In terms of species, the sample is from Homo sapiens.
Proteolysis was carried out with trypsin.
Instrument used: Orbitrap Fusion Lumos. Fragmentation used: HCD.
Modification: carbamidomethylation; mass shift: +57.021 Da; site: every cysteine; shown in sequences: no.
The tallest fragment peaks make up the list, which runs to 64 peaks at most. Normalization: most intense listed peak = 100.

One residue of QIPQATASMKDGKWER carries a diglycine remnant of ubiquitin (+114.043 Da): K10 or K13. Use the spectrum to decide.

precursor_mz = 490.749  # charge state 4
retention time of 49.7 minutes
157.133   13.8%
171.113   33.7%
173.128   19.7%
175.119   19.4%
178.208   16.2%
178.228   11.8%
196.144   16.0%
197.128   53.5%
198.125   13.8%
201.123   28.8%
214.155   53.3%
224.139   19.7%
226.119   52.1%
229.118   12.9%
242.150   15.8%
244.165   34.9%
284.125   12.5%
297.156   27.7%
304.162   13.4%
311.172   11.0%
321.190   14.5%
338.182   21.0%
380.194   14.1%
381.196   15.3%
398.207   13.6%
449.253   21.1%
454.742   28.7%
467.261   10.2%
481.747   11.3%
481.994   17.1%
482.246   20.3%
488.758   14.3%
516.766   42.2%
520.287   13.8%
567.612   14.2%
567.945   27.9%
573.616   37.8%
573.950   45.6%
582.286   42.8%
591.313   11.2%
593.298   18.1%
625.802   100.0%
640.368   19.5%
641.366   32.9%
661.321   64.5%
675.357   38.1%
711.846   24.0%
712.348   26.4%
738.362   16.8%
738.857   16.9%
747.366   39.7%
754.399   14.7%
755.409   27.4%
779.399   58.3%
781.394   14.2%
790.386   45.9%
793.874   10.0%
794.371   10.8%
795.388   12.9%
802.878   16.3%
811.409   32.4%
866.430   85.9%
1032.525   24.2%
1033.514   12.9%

With the modification at K10, the peptide reads QIPQATASMK[GG]DGKWER. Supporting ion data: y5++ at 338.182, y5 at 675.357 and y6 at 790.386. Fit: K10, not K13.

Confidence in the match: confident
Ion assignments: y1 = 175.119; y2 = 304.162; y5 = 675.357; y5++ = 338.182; y6 = 790.386; y7 = 1032.525; y7++ = 516.766; y8++ = 582.286; y9++ = 625.802; y10++ = 661.321; y11++ = 711.846; y12++ = 747.366; y14+++ = 573.616; b2 = 242.150; b4 = 467.261; y12-H2O++ = 738.362; y12-NH3++ = 738.857; y13-NH3++ = 802.878; b2-H2O = 224.139; b3-H2O = 321.190; b4-H2O = 449.253; b5-H2O = 520.287; b8-H2O = 779.399; a2 = 214.155; int PQ-CO = 198.125; int PQ = 226.119; int PQA = 297.156; int PQAT = 398.207; y14+++ isotope = 573.950; y11++ isotope = 712.348